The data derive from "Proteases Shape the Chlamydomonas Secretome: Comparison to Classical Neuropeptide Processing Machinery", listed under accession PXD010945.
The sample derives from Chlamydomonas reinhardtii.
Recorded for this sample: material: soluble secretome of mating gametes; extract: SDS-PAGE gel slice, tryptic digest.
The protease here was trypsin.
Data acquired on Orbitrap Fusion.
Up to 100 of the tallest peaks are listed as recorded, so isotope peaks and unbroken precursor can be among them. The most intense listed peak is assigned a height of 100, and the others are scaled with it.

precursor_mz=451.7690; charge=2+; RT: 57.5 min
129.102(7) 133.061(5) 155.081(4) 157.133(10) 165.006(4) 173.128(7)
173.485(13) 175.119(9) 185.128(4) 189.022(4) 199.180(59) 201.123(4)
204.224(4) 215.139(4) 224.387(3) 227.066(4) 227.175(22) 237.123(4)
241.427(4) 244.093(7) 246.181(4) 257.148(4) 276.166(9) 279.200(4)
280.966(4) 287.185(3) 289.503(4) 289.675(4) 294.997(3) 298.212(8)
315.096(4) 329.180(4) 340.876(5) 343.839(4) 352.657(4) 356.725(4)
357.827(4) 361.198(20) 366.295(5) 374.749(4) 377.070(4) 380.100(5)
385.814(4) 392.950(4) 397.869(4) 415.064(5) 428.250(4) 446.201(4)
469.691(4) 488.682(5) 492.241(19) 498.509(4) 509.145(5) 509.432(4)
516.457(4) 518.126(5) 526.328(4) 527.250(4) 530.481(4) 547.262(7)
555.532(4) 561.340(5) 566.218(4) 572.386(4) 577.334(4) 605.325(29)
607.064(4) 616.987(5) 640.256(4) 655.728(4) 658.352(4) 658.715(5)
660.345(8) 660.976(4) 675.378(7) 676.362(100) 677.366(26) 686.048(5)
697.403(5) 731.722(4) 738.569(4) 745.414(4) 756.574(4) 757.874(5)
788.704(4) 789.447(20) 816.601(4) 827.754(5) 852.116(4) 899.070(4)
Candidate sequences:
1. LLALSETR (prob. 99%)
Chemical formula: C39H71N11O13 | Monoisotopic mass: 901.5233 Da | Explained intensity: 49% | Backbone bonds with an ion: 6 of 7 | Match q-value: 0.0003 | Residues whose order the peaks leave open: S5-E6
Assignments: 157.133 = internal-LA-CO | 173.128 = internal-LS-CO | 175.119 = y1 | 185.128 = internal-LA | 199.180 = a2 | 201.123 = internal-LS | 227.175 = b2 | 276.166 = y2 | 298.212 = b3 | 492.241 = y4 | 605.325 = y5 | 658.352 = y6-H2O | 676.362 = y6 | 677.366 = y6 iso1 | 789.447 = y7